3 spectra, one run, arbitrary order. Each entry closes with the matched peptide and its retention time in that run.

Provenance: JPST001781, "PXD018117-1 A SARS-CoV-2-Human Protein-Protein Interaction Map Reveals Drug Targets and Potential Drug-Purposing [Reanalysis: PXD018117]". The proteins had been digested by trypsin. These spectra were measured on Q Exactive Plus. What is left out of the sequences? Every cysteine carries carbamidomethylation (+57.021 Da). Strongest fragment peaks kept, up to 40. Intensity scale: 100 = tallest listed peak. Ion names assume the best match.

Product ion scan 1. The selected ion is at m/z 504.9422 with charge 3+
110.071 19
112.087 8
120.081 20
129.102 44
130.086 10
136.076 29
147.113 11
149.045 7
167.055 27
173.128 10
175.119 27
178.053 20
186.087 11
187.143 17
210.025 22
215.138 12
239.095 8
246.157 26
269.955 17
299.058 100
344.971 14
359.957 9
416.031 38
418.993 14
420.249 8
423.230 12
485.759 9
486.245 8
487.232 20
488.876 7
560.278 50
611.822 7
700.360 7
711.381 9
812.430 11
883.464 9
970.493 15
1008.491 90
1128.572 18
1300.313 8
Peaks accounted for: y1 at 175.119, y2 at 246.157, y6 at 711.381, y7 at 812.430, y8 at 883.464, y9 at 970.493, y9^2 at 485.759, y11 at 1128.572, y14^2 at 700.360, b2 at 215.138, a2 at 187.143, imm. H at 110.071, imm. R-NH3 at 112.087
Potential peptides:
1) ITGLSASATSQHLAR 99%
tR = 22.1 min

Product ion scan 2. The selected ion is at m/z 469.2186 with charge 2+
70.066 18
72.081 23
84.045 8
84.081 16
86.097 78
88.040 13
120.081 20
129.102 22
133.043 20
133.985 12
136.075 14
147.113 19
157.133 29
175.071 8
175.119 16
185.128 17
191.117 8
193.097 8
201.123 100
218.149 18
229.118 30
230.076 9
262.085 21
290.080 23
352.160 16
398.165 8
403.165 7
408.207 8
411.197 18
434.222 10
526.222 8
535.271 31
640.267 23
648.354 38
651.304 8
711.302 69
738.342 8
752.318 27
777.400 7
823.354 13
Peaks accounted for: y1 at 147.113, y2 at 218.149, y4 at 434.222, y5 at 535.271, y6 at 648.354, y7 at 777.400, b2 at 290.080, b3 at 403.165, y1-H2O at 129.102, y2-NH3 at 201.123, a1 at 133.043, a2 at 262.085, imm. E-H2O at 84.045, imm. K-NH3 at 84.081, imm. L/I at 86.097
Potential peptides:
1) CELTSEAK 99%
tR = 13.1 min

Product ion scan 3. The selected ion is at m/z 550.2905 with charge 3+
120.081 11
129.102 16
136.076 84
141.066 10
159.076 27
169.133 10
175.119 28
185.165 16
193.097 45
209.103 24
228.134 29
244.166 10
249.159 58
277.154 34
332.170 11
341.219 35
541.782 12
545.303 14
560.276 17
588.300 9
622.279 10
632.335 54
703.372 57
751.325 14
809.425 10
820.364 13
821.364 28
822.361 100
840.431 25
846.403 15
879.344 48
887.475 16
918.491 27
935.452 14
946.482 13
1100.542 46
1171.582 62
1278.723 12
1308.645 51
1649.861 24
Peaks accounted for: y1 at 175.119, y5 at 545.303, y6 at 632.335, y7 at 703.372, y8 at 840.431, y10 at 1100.542, y11 at 1171.582, y12 at 1308.645, b2 at 228.134, b3 at 341.219, b7 at 809.425, b8 at 946.482, a8 at 918.491, int. AS-H2O at 141.066, int. AS at 159.076, int. HA at 209.103, imm. Y at 136.076
Potential peptides:
1) INIHAPYHASVEAAR 99%
tR = 22.4 min